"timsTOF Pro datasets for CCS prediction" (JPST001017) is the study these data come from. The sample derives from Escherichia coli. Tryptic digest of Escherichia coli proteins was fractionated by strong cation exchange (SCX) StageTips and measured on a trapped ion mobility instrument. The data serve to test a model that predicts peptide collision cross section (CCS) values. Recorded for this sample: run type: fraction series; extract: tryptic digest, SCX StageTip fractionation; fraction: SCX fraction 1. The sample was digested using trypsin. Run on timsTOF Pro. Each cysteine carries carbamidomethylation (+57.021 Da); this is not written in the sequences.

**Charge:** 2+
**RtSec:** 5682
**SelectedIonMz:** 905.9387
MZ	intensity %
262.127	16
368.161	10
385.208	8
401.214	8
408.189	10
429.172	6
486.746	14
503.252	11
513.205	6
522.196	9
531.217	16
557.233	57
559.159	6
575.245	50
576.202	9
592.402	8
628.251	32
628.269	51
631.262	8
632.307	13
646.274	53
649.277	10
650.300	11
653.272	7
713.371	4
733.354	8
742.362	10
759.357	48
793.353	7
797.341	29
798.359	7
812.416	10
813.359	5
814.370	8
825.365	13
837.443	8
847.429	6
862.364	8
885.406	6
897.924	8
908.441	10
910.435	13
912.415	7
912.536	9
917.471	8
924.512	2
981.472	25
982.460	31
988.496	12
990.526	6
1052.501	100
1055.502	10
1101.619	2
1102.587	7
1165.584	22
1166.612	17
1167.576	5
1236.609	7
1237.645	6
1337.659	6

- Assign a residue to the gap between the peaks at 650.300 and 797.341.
  Measured gap 147.041 versus residue mass 147.035: a match to methionine (M) with oxidation.

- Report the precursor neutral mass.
  Using (m/z − 1.00728) × 2, the mass is 1809.863 Da.

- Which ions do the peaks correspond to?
  408.189 [y3+]; 650.300 [y5+]; 797.341 [y6+]; 910.435 [y7+]; 981.472 [y8+]; 1052.501 [y9+]; 1165.584 [y10+]; 1236.609 [y11+]; 1337.659 [y12+]; 575.245 [b5+]; 646.274 [b6+]; 759.357 [b7+]; 632.307 [y5-H2O+]; 917.471 [y8-CH4SO+]; 988.496 [y9-CH4SO+]; 557.233 [b5-H2O+]; 628.269 [b6-H2O+]; 813.359 [b8-NH3+]; 503.252 [int IM(ox)EL]

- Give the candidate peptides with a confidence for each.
  (pyro)-QTFNTAIAAIM(ox)ELM(ox)NK (0.99)

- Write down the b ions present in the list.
  b5, b6 and b7.

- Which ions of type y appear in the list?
  y3, y5, y6, y7, y8, y9, y10, y11 and y12.